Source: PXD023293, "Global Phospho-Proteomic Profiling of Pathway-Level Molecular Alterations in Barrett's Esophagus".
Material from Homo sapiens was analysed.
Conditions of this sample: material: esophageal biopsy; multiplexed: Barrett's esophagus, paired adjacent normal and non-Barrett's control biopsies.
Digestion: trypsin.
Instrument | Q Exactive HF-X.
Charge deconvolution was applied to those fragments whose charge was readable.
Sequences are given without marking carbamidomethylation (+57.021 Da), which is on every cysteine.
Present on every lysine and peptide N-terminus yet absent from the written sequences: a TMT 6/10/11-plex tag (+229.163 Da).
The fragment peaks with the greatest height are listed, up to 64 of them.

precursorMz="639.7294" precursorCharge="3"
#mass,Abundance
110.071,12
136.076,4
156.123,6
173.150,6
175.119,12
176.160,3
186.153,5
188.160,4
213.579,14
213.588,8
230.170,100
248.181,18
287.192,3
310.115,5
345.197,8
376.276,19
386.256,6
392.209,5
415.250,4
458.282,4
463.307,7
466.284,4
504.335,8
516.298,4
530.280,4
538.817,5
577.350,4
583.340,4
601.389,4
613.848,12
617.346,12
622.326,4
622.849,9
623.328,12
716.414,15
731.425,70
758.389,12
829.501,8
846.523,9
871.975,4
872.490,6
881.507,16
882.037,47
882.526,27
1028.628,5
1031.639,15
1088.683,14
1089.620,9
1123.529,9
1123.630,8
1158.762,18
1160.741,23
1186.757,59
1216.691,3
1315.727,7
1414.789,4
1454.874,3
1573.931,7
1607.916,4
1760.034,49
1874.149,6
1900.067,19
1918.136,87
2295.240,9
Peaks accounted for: {"cleaved tag": 230.170, "b1": 287.192, "y1": 376.276, "b3": 415.250, "y2": 463.307, "b4": 516.298, "y3": 577.350, "y7(2+)": 601.389, "b5": 617.346, "b6": 716.414, "y5": 731.425, "b7": 829.501, "y6": 1088.683, "a8": 1158.762, "b8": 1186.757, "b11": 1454.874}
Hits: {"GGATTVLKPGNSK": 0.99}
Chemical formula: C76[13C]12H152N19[15N]3O24 | Cleavages seen: 10 of 12 | Protein: ETS-related transcription factor Elf-1 (ELF1, P32519) | Location: 339-351 | Order not fixed by the main ion series: G2-A3, P9-G10